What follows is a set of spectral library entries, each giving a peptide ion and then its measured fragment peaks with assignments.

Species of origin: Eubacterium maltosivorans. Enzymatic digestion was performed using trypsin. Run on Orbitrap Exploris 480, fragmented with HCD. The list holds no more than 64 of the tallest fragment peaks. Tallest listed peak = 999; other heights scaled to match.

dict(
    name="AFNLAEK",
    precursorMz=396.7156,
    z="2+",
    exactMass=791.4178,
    data=[(120.081,999,"imm(F)"),(125.928,92),(129.102,241,"y1-H2O"),(130.087,87,"y1-NH3"),(143.118,113),(147.113,152,"y1"),(171.113,205),(191.118,670,"a2"),(219.112,105,"b2"),(228.134,123,"internal NL"),(258.143,75,"y2-H2O"),(284.197,147),(299.175,90),(347.192,187,"y3"),(444.224,75),(453.229,199),(460.274,151,"y4"),(532.274,257),(552.338,102),(557.297,113,"y5-NH3"),(574.319,576,"y5"),(721.388,206,"y6")]
)
Confidence: almost certain, 98%

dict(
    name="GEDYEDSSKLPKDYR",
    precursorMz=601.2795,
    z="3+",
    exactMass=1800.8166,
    data=[(136.076,385,"imm(Y)"),(141.066,410),(148.062,178),(159.076,679,"a2"),(185.164,314),(187.071,545,"b2"),(203.795,151),(213.160,328),(251.104,357),(261.147,218),(302.099,356,"b3"),(338.183,965,"y2"),(503.790,201,"y8^2"),(547.308,261,"y9^2"),(604.819,413,"y10^2"),(660.334,245),(669.339,658,"y11^2"),(678.350,999,"y5"),(751.376,378),(791.445,238,"y6"),(808.381,666,"y13^2"),(809.366,220),(895.991,183),(941.546,187),(989.516,432),(1493.875,188)]
)
Confidence: almost certain, 99%